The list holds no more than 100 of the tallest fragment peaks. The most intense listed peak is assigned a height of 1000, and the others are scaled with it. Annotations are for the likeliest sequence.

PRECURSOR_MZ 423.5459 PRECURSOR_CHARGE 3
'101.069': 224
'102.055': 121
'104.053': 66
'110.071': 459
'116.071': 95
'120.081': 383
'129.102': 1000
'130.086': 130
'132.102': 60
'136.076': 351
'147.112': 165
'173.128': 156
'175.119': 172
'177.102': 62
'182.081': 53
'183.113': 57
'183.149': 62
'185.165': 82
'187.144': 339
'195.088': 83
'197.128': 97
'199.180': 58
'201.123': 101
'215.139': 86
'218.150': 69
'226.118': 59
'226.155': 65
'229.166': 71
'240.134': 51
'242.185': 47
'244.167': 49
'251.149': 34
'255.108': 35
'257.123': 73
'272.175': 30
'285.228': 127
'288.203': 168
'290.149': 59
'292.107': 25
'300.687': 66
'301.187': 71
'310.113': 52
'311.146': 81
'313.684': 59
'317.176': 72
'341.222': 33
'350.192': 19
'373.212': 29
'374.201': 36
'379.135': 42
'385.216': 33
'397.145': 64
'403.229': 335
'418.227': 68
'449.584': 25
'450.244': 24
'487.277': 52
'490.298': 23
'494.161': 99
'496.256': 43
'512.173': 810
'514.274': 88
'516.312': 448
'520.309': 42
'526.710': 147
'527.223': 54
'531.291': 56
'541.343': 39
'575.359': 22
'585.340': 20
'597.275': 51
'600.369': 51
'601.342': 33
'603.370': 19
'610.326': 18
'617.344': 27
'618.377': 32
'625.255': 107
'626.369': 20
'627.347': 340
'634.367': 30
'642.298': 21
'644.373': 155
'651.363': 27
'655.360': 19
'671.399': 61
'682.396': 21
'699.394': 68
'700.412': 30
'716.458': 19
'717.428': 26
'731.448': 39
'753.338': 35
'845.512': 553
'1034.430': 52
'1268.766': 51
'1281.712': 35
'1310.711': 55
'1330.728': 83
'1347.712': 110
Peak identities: y1 (132.10) | y2 (288.20) | y3 (403.23) | y4 (516.31) | y5 (644.37) | b2 (195.09) | b3 (310.11) | b4 (397.15) | b5 (512.17) | b6 (625.26) | y3-H2O (385.22) | y5-NH3 (627.35) | y5-H2O(2+) (313.68) | b3-H2O (292.11) | b4-H2O (379.14) | b5-H2O (494.16) | imm. H (110.07)
Best match: HGDSDLQLDRI
Confidence in the match: almost certain
Also possible: none found
Mods: none
Elemental formula: C52H85N17O20
Precursor error: +0.2 ppm
Matched intensity: 31%
Backbone bonds with an ion: 9 of 10
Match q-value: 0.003
From protein: Tubulin beta-5 chain (Tubb5, P99024)
Residues: 37-47
Organism: Mus musculus
Order not shown by the fragments: H1-G2

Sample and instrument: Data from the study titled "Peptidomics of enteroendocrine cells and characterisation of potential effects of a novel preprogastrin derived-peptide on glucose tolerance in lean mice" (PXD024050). Sampled organism(s): Mus musculus. Protease treatment was omitted before the peptides were measured. Spectrometer: Q Exactive.